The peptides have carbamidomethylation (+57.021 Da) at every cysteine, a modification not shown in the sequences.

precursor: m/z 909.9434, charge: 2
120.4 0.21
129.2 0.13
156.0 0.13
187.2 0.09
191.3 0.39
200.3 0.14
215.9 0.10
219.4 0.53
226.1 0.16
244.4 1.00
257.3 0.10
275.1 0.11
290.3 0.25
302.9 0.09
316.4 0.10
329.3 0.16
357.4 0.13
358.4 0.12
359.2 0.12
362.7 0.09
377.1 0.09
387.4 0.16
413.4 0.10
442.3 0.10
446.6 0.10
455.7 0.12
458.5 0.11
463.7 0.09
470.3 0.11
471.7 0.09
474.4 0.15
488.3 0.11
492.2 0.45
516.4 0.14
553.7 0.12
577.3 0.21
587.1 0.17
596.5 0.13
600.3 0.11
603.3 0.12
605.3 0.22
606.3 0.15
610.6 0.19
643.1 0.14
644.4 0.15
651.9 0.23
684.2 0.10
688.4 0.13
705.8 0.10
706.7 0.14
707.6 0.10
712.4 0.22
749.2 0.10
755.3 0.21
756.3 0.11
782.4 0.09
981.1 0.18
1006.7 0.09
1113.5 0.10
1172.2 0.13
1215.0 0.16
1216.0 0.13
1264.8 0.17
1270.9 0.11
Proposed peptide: AFASDITDPEEDK[Carbamyl]IPK
Assignment confidence: 90%
Next best: -
Modifications: carbamylation on K13; Backbone bonds with an ion: 8 of 15
Annotation: 120.4 [Imm-F], 129.2 [y1-H2O], 191.3 [a2], 219.4 [b2], 244.4 [y2], 290.3 [b3], 357.4 [y3], 359.2 [b4-H2O], 377.1 [b4], 474.4 [b5-H2O], 492.2 [b5], 577.3 [a6], 605.3 [b6], 688.4 [b7-H2O], 706.7 [b7]

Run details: Species in the dataset: Homo sapiens and Mus musculus. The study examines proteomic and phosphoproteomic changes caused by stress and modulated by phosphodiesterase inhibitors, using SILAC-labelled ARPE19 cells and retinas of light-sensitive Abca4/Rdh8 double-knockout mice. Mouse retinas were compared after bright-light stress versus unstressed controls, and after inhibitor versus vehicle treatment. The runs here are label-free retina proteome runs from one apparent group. Experimental condition: genotype: Abca4-/-Rdh8-/- double knockout; material: retina. Digestion: trypsin. Spectra were recorded on Orbitrap Fusion Lumos using HCD fragmentation. Expect fragment mass errors of up to 0.5 m/z.